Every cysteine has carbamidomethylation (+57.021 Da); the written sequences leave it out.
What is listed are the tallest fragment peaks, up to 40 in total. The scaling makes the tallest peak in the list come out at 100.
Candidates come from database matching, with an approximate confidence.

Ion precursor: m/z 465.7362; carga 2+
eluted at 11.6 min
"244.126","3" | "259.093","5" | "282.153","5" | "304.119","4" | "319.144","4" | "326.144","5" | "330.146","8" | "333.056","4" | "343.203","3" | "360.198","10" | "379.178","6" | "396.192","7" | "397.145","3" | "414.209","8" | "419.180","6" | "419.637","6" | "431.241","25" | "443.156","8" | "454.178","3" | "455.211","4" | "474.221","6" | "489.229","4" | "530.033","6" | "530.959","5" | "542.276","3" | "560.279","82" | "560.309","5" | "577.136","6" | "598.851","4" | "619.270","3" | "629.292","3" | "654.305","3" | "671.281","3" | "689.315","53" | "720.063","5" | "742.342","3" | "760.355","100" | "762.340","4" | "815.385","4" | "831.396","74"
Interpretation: VAAEEAQGR
How sure: 99%
Mods: none
Chemical formula: C37H63N13O15
Theoretical neutral mass: 929.4567 Da
Explained intensity: 73%
Bonds covered: 6 of 8
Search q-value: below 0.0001
Protein: Chromosome partition protein Smc (smc, B8GZ28)
Residues whose order the peaks leave open: Q7-R9
Peak identities: 360.198 y_3 +QGR, 431.241 y_4 +A, 560.279 y_5 +E, 689.315 y_6 +E, 760.355 y_7 +A, 831.396 y_8 +A, 414.209 y_4-NH3, 542.276 y_5-H2O, 742.342 y_7-H2O, 259.093 internal EE

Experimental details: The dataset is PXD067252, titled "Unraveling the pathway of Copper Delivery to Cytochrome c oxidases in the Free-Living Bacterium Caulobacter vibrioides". Sample origin: Caulobacter vibrioides NA1000. Sample details: strain: NA1000; material: whole cells. Peptides were generated by digestion with trypsin. Tandem mass spectra were obtained on timsTOF Pro.